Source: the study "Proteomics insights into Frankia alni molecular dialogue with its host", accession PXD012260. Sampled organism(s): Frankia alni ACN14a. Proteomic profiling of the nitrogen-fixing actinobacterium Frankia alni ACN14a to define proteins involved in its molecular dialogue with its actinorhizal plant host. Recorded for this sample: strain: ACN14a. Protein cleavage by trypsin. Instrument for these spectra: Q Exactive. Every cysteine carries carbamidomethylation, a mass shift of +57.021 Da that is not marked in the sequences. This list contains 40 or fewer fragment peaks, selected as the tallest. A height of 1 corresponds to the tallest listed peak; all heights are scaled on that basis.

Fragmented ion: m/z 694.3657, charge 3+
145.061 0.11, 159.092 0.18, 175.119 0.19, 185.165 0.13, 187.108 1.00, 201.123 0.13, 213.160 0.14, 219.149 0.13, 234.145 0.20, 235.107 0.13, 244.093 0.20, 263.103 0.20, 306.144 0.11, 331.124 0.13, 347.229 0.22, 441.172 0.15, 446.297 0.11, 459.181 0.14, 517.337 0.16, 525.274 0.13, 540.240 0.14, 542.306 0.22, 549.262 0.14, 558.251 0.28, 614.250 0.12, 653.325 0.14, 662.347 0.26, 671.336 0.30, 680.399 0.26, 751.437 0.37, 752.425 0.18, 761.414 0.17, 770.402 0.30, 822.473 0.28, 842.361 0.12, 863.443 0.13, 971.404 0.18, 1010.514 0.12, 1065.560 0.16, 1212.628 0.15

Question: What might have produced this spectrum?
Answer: SGADGAVLVVFDQAAYAVISK (confidence 99%)

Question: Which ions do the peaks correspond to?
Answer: 234.145 y2, 347.229 y3, 446.297 y4, 517.337 y5, 680.399 y6, 751.437 y7, 822.473 y8, 1065.560 y10, 1212.628 y11, 145.061 b2, 331.124 b4, 459.181 b6, 558.251 b7, 671.336 b8, 770.402 b9, 441.172 b6-H2O, 540.240 b7-H2O, 653.325 b8-H2O, 185.165 int VL-CO, 201.123 int IS, 213.160 int VL, 235.107 int AY, 244.093 int DQ, 263.103 int FD, 306.144 int AAY

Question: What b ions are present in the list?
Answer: b2, b4, b6, b7, b8 and b9.

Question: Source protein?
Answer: Leucine-binding protein domain-containing protein (FRAAL5631, Q0RE48), residues 238 to 258.

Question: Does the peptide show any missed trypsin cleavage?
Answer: No missed cleavages.